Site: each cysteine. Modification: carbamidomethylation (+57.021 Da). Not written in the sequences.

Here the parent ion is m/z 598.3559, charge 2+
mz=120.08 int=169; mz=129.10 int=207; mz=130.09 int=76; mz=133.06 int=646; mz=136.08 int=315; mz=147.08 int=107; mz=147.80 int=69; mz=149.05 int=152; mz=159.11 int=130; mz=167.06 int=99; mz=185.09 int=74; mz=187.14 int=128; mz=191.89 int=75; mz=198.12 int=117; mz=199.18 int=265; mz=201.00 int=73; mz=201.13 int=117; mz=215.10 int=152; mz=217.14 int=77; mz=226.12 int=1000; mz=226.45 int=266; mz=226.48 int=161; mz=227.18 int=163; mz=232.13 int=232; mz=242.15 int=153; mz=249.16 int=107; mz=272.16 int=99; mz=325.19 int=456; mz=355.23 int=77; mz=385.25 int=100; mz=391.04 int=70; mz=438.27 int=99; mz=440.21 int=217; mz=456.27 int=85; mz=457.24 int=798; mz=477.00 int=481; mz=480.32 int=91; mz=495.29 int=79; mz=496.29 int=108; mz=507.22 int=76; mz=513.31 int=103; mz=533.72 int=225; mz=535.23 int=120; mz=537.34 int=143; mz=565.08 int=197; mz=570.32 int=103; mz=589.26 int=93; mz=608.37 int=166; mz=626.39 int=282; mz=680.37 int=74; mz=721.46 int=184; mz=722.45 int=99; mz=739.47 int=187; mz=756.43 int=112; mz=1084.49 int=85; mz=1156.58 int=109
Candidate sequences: {"ILQTVALPQVN": 0.99}
Mods: none
Precursor error: +0.0 ppm
Share of listed intensity explained: 43%
Cleavages seen: 6 of 10
Precursor neutral mass: 1194.697 Da
Specificity: one end was not made by the enzyme
Ion assignments:
| m/z | ion |
|---|---|
| 133.06 | y1 |
| 199.18 | a2 |
| 215.10 | y2-NH3 |
| 227.18 | b2 |
| 232.13 | y2 |
| 272.16 | internal TVA |
| 325.19 | internal PQV |
| 355.23 | b3 |
| 385.25 | internal TVAL |
| 438.27 | b4-H2O |
| 440.21 | y4-NH3 |
| 457.24 | y4 |
| 537.34 | b5-H2O |
| 608.37 | b6-H2O |
| 626.39 | b6 |
| 721.46 | b7-H2O |
| 722.45 | b7-NH3 |
| 739.47 | b7 |

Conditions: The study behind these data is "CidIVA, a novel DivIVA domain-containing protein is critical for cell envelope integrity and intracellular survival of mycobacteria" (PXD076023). Conditions of this sample: organism: Mycobacterium smegmatis; material: cell lysate immunoprecipitate; treatment: anti-FLAG pull-down; time: 12 h growth. For digestion, trypsin was used. Run on orbitrap, fragmented with HCD.